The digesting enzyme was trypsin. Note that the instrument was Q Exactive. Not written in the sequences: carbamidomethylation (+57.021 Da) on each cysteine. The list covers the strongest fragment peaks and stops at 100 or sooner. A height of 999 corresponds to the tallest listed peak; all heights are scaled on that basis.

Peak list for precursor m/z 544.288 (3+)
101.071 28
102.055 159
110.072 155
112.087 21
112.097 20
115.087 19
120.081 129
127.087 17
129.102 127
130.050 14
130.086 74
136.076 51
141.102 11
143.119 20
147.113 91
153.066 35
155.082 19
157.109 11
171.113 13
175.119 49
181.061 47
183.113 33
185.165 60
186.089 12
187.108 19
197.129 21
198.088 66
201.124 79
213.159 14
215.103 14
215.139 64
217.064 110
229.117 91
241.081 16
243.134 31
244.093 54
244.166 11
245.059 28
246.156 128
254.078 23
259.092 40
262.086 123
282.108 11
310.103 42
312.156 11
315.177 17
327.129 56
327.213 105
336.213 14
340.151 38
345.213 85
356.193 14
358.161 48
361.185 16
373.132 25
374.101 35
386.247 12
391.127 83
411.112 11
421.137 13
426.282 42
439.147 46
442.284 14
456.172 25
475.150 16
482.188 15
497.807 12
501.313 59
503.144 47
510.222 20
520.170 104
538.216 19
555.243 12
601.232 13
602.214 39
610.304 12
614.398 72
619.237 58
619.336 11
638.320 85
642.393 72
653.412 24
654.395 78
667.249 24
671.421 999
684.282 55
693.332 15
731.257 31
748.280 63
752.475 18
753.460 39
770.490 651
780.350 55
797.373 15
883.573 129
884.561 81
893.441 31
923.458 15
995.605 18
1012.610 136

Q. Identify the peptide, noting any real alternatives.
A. M[Oxidation]NEEVEIVGIRPTK
Estimated confidence: 0.99

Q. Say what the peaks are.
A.
102.055: imm E
112.087: imm R-NH3
129.102: y1-H2O+
130.086: y1-NH3+
143.119: int GI-CO
147.113: y1+
171.113: int GI
185.165: int IV-CO
198.088: b2-CH4SO+
201.124: int EV-CO
213.159: int IV
215.139: int EI-CO
229.117: int EV
241.081: int EE-H2O
243.134: int EI
244.093: int NE
245.059: b2-NH3+
259.092: int EE
262.086: b2+
327.129: b3-CH4SO+
327.213: int GIR
336.213: y6++
340.151: int EEV-H2O
345.213: y3+
358.161: int EEV
373.132: int NEE
374.101: b3-NH3+
391.127: b3+
426.282: int VGIR
442.284: y8++
456.172: b4-CH4SO+
497.807: y9-H2O++
501.313: y4+
503.144: b4-NH3+
520.170: b4+
555.243: b5-CH4SO+
601.232: b5-H2O+
602.214: b5-NH3+
614.398: y5+
619.237: b5+
653.412: y6-H2O+
654.395: y6-NH3+
671.421: y6+
684.282: b6-CH4SO+
731.257: b6-NH3+
748.280: b6+
752.475: y7-H2O+
753.460: y7-NH3+
770.490: y7+
883.573: y8+
1012.610: y9+

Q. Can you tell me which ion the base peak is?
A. m/z 671.421, ion y6+, the last 6 residues (GIRPTK), charge 1+.

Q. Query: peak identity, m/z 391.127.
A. m/z 391.127 = b3+; the first 3 residues (MNE), charge 1+.

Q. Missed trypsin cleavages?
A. No site was missed.